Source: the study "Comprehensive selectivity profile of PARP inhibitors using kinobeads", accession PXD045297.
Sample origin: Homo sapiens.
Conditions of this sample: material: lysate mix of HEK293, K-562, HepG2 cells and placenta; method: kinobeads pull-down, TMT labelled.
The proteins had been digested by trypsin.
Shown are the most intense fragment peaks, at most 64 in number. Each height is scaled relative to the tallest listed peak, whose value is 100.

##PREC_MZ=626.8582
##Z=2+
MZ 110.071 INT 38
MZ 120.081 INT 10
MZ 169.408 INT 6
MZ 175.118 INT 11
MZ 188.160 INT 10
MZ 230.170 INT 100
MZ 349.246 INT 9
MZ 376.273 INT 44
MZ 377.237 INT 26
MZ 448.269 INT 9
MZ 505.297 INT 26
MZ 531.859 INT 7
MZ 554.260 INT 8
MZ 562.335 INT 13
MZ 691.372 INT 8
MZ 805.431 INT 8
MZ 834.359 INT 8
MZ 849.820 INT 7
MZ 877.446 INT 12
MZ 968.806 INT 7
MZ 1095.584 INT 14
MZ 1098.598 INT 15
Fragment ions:
y1 +K[TMT6plex]	376.27
y3 +AD	562.34
y5 +GW	805.43
b1 +[TMT6plex]-F	377.24
b2 +A	448.27
b3 +G	505.30
b4 +W	691.37
b6 +AD	877.45
a1	349.25
imm. F	120.08
tag ion	230.17
Candidate: [TMT6plex]-FAGWADK[TMT6plex] (95%)
Modified residues: a TMT 6/10/11-plex tag on the N-terminus and a TMT 6/10/11-plex tag on K7
Theoretical neutral mass: 1251.7018 Da
Backbone bonds with an ion: 5 of 6
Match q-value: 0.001
Precursor neutral mass: 1251.702 Da
Specificity: one end was not made by the enzyme